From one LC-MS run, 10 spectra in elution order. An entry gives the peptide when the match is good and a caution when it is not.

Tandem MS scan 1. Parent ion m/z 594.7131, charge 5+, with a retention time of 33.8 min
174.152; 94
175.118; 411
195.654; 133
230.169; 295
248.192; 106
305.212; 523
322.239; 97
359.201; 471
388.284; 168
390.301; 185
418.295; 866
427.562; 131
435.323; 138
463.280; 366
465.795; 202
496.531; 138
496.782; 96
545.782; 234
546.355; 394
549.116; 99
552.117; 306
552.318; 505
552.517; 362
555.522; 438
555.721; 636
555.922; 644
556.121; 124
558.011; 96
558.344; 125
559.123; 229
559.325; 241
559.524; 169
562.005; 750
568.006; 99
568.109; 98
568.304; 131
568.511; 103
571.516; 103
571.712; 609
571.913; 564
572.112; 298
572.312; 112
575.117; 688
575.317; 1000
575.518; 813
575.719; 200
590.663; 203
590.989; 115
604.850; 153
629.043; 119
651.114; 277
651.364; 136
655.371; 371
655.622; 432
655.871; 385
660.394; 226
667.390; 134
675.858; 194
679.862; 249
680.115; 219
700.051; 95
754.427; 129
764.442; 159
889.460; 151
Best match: [+304.2071]-IQNNDNVGK[+304.2071]PK[+304.2071]S[+79.9663]RS[+79.9663]PSR, very likely
Error: -5.9 ppm | Backbone bonds with an ion: 6 of 16 | Protein: Serine/arginine-rich splicing factor 4 (SRSF4, Q08170) | Order not fixed by the main ion series: N4-D5, N6-S14, P15-S16
Fragment ions: precursor-H3PO4 5+ isotope 575.317 | b1 418.295 | precursor-H3PO4 5+ 2nd isotope 575.518 | precursor-H3PO4 5+ 575.117 | whole tag 305.212 | y3 359.201 | y1 175.118 | b2 546.355 | b3 660.394 | precursor-H3PO4 5+ 3rd isotope 575.719 | a1 390.301 | b5 889.460

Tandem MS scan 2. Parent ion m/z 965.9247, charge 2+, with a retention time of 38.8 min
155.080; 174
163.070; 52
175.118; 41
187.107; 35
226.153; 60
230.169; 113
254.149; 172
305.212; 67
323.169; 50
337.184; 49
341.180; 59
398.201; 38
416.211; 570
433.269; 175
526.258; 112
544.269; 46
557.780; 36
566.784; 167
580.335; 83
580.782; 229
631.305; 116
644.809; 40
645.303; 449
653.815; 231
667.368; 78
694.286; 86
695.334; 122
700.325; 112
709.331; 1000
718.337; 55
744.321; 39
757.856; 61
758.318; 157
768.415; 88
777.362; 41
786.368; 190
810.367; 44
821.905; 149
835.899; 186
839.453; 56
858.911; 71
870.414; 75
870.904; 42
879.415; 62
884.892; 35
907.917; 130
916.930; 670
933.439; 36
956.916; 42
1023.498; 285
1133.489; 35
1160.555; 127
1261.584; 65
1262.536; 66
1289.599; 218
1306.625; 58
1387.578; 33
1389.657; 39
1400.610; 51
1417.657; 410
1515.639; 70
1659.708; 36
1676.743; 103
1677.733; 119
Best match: [+304.2071]-QFSTAS[+79.9663]DHEQPGVSG, near certain
Error: -4.2 ppm | Backbone bonds with an ion: 9 of 14 | Protein: TBC1 domain family member 9B (TBC1D9B, Q66K14) | Order not fixed by the main ion series: S6-D7, H8-E9, P11-V13, S14-G15
Fragment ions: b10-H3PO4 2+ 709.331 | precursor-H3PO4 2+ 916.930 | y5 416.211 | b9-H3PO4 2+ 645.303 | b10-H3PO4 1417.657 | b7-H3PO4 1023.498 | b8-H3PO4 2+ 580.782 | b9-H3PO4 1289.599 | b12-H3PO4 2+ 786.368 | b13-H3PO4 2+ 835.899 | b1 433.269 | int(PG) 155.080 | int(PGV) 254.149 | b10 2+ 758.318 | b8-H3PO4 1160.555 | y6-H2O 526.258 | b4 768.415 | b9 2+ 694.286 | b2 580.335 | b3 667.368 | b10 1515.639 | whole tag 305.212 | b14-H3PO4 2+ 879.415 | b11-H3PO4 2+ 757.856 | int(PGVS) 341.180 | b5 839.453 | y2 163.070 | y14-H3PO4 1400.610 | y6 544.269 | y8 810.367 | precursor-H2O 2+ 956.916 | y5-H2O 398.201 | b13 2+ 884.892 | int(VS) 187.107 | b9 1387.578

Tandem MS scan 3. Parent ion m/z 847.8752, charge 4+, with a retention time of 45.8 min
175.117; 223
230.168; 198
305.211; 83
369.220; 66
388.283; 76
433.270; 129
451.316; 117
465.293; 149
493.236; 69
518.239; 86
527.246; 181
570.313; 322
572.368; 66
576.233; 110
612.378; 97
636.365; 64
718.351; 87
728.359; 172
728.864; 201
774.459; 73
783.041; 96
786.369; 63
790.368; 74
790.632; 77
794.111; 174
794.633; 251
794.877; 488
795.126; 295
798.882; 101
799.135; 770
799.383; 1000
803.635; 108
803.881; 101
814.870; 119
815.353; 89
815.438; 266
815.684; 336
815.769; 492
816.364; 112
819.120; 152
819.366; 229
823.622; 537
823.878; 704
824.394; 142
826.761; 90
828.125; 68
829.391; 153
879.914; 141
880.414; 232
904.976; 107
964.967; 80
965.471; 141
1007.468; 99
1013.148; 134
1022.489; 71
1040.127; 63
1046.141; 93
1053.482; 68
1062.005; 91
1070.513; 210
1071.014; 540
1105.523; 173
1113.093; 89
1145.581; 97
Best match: [+304.2071]-QS[+79.9663]SEEHS[+79.9663]PNGLTSDNSDGQGERPLNLR, toss-up; alternatively [+304.2071]-QSS[+79.9663]EEHS[+79.9663]PNGLTSDNSDGQGERPLNLR, long shot; alternatively [+304.2071]-QS[+79.9663]S[+79.9663]EEHSPNGLTSDNSDGQGERPLNLR, long shot
The doubt is over which residue is modified.
Protein: NGFI-A-binding protein 1 (NAB1, Q13506)
Fragment ions, assuming the first: y10 2+ 570.313 | y16 2+ isotope 880.414 | y1 175.117 | y20 2+ 1070.513 | y13 2+ isotope 728.864 | y13 2+ 728.359 | y15 2+ 829.391 | y16 2+ 879.914 | y18 2+ isotope 965.471 | b1 433.270 | b7-H3PO4 2+ 576.233 | y5 612.378 | y20-NH3 2+ 1062.005 | whole tag 305.211 | y18 2+ 964.967

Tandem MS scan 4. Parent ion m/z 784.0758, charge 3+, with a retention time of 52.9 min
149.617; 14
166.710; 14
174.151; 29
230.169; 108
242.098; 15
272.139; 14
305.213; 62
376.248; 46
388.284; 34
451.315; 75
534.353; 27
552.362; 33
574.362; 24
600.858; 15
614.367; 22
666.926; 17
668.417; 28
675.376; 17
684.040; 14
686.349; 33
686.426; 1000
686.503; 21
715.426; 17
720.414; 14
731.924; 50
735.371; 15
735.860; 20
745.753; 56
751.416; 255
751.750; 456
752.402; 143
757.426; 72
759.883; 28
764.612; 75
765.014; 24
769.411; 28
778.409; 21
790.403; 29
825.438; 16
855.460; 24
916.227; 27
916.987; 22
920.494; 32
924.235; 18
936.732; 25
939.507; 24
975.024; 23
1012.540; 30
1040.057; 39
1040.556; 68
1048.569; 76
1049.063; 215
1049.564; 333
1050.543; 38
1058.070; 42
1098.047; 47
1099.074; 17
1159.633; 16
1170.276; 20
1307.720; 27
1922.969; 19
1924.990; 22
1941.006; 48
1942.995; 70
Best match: [+304.2071]-AVS[+79.9663]MDNSNK[+304.2071]YTK[+304.2071], very likely
Error: -7.0 ppm | Backbone bonds with an ion: 6 of 11 | Order not fixed by the main ion series: V2-D5, N6-N8
Fragment ions: precursor-H3PO4 3+ isotope 751.750 | precursor-H3PO4 3+ 751.416 | y1 451.315 | whole tag 305.213 | y7 2+ 731.924 | b1 376.248 | y2 552.362 | b5-H3PO4 790.403 | b9-H3PO4 2+ 769.411 | y2-H2O 534.353 | y4 2+ 574.362 | precursor-NH3 3+ 778.409 | b4-H3PO4 675.376 | y3 715.426

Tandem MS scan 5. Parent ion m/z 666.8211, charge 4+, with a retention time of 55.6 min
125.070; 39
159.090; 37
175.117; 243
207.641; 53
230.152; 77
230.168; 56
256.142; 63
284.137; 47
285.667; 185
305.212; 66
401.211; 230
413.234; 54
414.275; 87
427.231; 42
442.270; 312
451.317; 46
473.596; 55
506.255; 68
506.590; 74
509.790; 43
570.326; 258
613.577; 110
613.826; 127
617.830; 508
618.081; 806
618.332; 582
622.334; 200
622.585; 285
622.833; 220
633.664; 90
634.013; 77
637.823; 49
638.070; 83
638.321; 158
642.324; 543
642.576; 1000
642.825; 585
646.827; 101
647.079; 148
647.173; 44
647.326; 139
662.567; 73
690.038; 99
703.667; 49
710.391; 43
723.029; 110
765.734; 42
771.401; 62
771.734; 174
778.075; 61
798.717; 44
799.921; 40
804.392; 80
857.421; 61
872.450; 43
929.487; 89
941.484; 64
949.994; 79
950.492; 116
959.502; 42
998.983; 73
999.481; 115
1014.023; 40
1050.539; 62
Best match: [+304.2071]-HQPWQS[+79.9663]PERPLSRLS[+79.9663]PER, toss-up; alternatively [+304.2071]-HQPWQSPERPLS[+79.9663]RLS[+79.9663]PER, long shot; alternatively [+304.2071]-HQPWQS[+79.9663]PERPLS[+79.9663]RLSPER, long shot
The doubt is over which residue is modified.
Protein: Zinc phosphodiesterase ELAC protein 2 (ELAC2, Q9BQ52)
Fragment ions, assuming the first: precursor-H3PO4 4+ isotope 642.576 | precursor-H3PO4 4+ 2nd isotope 642.825 | precursor-H3PO4 4+ 642.324 | b1 442.270 | b2 570.326 | y1 175.117 | y3 401.211 | b2 2+ 285.667 | y16-H3PO4 2+ isotope 999.481 | a1 414.275 | y12 3+ isotope 506.590 | precursor-NH3 4+ 662.567 | y16-H3PO4 2+ 998.983 | y12 3+ 506.255 | whole tag 305.212 | b6-H3PO4 1050.539 | y14-H3PO4 2+ 857.421 | b4 2+ 427.231 | imm(W) 159.090

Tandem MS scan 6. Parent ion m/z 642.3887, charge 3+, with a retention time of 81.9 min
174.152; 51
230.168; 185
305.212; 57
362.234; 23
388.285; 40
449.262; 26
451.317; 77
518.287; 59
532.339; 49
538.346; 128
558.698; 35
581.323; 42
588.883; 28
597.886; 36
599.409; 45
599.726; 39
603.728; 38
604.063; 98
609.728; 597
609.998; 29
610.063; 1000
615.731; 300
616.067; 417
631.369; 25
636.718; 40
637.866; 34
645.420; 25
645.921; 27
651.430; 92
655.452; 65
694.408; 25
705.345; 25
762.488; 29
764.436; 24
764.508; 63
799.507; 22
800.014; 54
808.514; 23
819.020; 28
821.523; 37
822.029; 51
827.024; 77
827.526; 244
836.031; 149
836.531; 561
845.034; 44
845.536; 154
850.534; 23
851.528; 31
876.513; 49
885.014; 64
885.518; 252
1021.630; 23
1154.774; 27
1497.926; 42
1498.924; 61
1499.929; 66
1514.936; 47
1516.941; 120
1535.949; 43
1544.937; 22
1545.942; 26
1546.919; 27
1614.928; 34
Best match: [+304.2071]-GSS[+79.9663]LK[+304.2071]ILSK[+304.2071], very likely
Error: -7.1 ppm | Backbone bonds with an ion: 7 of 8 | Order not fixed by the main ion series: L4-K5
Fragment ions: precursor-H3PO4 3+ isotope 610.063 | precursor-H3PO4 3+ 609.728 | y2 538.346 | y3 651.430 | y1 451.317 | y6 2+ 655.452 | y4 764.508 | b3-H3PO4 518.287 | whole tag 305.212 | b5-H3PO4 2+ 532.339 | b5 2+ 581.323 | precursor-NH3 3+ 636.718 | b6 2+ 637.866 | b6-H3PO4 2+ 588.883 | b7-H3PO4 2+ isotope 645.921 | b2 449.262 | b4-H3PO4 631.369 | b7-H3PO4 2+ 645.420 | b7 2+ 694.408 | b1 362.234

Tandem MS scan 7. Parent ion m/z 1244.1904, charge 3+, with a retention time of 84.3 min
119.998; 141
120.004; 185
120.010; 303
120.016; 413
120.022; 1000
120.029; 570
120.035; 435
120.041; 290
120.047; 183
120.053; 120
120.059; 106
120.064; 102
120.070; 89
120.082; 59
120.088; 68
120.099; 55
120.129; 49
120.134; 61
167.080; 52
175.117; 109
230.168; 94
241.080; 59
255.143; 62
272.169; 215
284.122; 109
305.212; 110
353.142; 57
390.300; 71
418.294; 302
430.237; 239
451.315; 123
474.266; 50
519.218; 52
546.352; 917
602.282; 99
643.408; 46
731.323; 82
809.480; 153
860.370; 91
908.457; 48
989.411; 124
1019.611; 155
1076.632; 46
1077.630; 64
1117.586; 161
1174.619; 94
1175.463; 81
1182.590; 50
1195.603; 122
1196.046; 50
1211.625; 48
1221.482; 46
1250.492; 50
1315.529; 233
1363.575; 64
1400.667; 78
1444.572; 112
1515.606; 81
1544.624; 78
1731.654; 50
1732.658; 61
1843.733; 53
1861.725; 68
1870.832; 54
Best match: [+304.2071]-LQPPS[+79.9663]PLGPEGSVEESEAEAS[+79.9663]GEEEEGDGTPR, near certain
Error: -7.7 ppm | Backbone bonds with an ion: 13 of 31 | Protein: Helicase SRCAP (SRCAP, Q6ZRS2) | Order not fixed by the main ion series: P4-L7, P9-S21, G22-E23, G27-D28, G29-T30
Fragment ions: b2 546.352 | b1 418.294 | y4 430.237 | y13-H3PO4 1315.529 | y2 272.169 | b7 1117.586 | b7-H3PO4 1019.611 | b5-H3PO4 809.480 | y9 989.411 | y14-H3PO4 1444.572 | whole tag 305.212 | int(GPE) 284.122 | y1 175.117 | y6 602.282 | b8 1174.619 | y8 860.370 | y7 731.323 | y15-H3PO4 1515.606 | y11 1175.463 | a1 390.300 | y27-H3PO4 2+ 1363.575 | y2-NH3 255.143 | y17-H3PO4 isotope 1732.658 | y17-H3PO4 1731.654 | b3 643.408 | b8-H3PO4 1076.632

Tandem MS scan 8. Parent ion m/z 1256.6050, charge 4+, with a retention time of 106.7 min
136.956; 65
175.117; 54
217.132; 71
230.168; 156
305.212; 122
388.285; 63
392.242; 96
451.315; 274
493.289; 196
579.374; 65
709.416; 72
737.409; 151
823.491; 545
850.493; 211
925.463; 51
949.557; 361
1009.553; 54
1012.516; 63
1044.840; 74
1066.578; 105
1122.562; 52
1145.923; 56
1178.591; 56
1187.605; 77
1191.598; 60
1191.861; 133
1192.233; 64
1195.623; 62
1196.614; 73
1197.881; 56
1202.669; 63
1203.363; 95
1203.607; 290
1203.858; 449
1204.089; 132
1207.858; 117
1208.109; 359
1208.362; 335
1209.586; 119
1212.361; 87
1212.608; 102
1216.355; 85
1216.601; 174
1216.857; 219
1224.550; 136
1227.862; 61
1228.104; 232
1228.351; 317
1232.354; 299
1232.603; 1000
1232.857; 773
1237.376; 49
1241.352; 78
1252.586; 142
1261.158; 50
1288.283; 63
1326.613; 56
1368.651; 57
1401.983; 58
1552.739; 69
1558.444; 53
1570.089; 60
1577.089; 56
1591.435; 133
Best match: [+304.2071]-STPFIVPSS[+79.9663]PTEQEGRQDK[+304.2071]PM[+15.9949]DTS[+79.9663]VLSEEGGEPFQK[+304.2071], long shot; alternatively [+304.2071]-STPFIVPSS[+79.9663]PTEQEGRQDK[+304.2071]PM[+15.9949]DTSVLS[+79.9663]EEGGEPFQK[+304.2071], long shot; alternatively [+304.2071]-STPFIVPSS[+79.9663]PT[+79.9663]EQEGRQDK[+304.2071]PM[+15.9949]DTSVLSEEGGEPFQK[+304.2071], long shot; alternatively [+304.2071]-STPFIVPSS[+79.9663]PTEQEGRQDK[+304.2071]PM[+15.9949]DT[+79.9663]SVLSEEGGEPFQK[+304.2071], long shot
The doubt is over which residue is modified.
Fragment ions, assuming the first: y4 823.491 | b6 949.557 | y1 451.315 | b5 850.493 | b2 493.289 | b4 737.409 | whole tag 305.212 | y26 3+ 1209.586 | y7 1066.578 | b1 392.242 | b22 3+ 1044.840 | y3-NH3 709.416 | y2 579.374 | b9-H3PO4 1202.669 | y8 1195.623 | y29 3+ 1326.613 | y8-NH3 1178.591 | y6 1009.553

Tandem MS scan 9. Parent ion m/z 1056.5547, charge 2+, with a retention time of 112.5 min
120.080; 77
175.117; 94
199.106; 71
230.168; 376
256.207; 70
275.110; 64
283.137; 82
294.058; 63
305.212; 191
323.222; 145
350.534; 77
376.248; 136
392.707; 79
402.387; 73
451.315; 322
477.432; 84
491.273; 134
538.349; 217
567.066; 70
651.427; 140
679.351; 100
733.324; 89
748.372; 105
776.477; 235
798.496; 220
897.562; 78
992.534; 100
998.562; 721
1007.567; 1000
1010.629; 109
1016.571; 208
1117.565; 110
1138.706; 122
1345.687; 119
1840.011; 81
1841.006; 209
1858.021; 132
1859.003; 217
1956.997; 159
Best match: [+304.2071]-ADTSS[+79.9663]QGALVFLSK[+304.2071], very likely
Error: -10.0 ppm | Backbone bonds with an ion: 9 of 13 | Order not fixed by the main ion series: T3-S4, S5-Q6, G7-L9
Fragment ions: precursor-H3PO4 2+ 1007.567 | y1 451.315 | y4 798.496 | y2 538.349 | whole tag 305.212 | y3 651.427 | b1 376.248 | b2 491.273 | y8 1138.706 | b9-H3PO4 1117.565 | b5-H3PO4 748.372 | b4 679.351 | y5 897.562 | imm(F) 120.080

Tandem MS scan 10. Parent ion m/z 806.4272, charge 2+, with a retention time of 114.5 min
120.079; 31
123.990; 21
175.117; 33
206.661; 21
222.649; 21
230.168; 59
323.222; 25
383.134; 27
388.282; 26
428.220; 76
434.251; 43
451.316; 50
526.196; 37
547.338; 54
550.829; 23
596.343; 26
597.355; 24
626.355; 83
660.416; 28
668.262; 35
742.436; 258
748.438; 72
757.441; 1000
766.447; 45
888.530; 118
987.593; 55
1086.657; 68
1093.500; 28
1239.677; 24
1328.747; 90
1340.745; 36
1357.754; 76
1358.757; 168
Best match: [+304.2071]-ELILDVVPS[+79.9663]SR, toss-up; alternatively [+304.2071]-ELILDVVPSS[+79.9663]R, toss-up
The doubt is over which residue is modified.
Protein: BCL-6 corepressor-like protein 1 (BCORL1, Q5H9F3)
Fragment ions, assuming the first: precursor-H3PO4 2+ 757.441 | b5 888.530 | y6-H3PO4 626.355 | y4-H3PO4 428.220 | b7 1086.657 | b6 987.593 | b2 547.338 | b1 434.251 | y4 526.196 | y1 175.117 | b3 660.416

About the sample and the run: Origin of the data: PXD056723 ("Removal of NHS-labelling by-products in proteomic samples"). The study covers Homo sapiens and Bos taurus. The sample: strain: Expi293; material: cell line tryptic peptides; treatment: pooled quench conditions; extract: phosphopeptide enriched (Zr IMAC); pooled channels: Tris, hydroxylamine, methylamine quench. The protein sample was treated with trypsin for digestion. MS/MS on Orbitrap Ascend, fragmentation by HCD.